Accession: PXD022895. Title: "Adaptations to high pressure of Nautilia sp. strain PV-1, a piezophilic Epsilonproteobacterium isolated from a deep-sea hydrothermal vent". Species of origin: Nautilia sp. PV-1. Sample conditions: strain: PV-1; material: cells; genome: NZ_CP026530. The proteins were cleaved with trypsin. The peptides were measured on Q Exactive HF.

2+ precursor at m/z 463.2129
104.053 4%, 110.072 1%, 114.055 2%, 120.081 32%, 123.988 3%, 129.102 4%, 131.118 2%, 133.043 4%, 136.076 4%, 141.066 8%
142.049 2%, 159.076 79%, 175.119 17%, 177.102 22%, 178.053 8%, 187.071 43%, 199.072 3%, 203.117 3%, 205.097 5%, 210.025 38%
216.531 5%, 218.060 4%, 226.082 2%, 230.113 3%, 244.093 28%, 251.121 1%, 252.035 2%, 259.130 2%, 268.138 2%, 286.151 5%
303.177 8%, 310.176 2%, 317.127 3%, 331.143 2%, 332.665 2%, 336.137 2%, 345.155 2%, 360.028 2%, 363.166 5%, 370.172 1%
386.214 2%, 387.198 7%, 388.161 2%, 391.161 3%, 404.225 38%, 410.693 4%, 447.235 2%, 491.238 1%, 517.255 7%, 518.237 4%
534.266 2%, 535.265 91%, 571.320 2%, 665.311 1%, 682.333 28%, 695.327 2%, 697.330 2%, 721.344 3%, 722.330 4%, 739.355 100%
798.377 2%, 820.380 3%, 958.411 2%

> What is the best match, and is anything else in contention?
DAGFMTQR
Confidence: 99%

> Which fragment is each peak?
739.355 -> y(6), 535.265 -> y(4), 159.076 -> a(2), 187.071 -> b(2), 404.225 -> y(3), 120.081 -> immonium F, 244.093 -> b(3), 682.333 -> y(5), 177.102 -> GF-CO internal, 175.119 -> y(1), 303.177 -> y(2), 517.255 -> y(4)-H2O, 387.198 -> y(3)-NH3, 363.166 -> a(4), 286.151 -> y(2)-NH3, 205.097 -> GF internal, 518.237 -> y(4)-NH3, 722.330 -> y(6)-NH3, 104.053 -> immonium M, 230.113 -> TQ internal, 721.344 -> y(6)-H2O, 391.161 -> b(4), 226.082 -> b(3)-H2O, 268.138 -> y(4) 2+, 386.214 -> y(3)-H2O, 336.137 -> GFM internal, 332.665 -> y(5)-H2O 2+, 259.130 -> y(4)-H2O 2+, 665.311 -> y(5)-NH3
Likely also present: IC[Carbamidomethyl]GVC[Carbamidomethyl]TYSHYK, charge 3, m/z 463.21; its peaks: 310.176 -> y(2), 331.143 -> b(3), 447.235 -> y(3), 534.266 -> y(4), 697.330 -> y(5), 798.377 -> y(6), 958.411 -> y(7)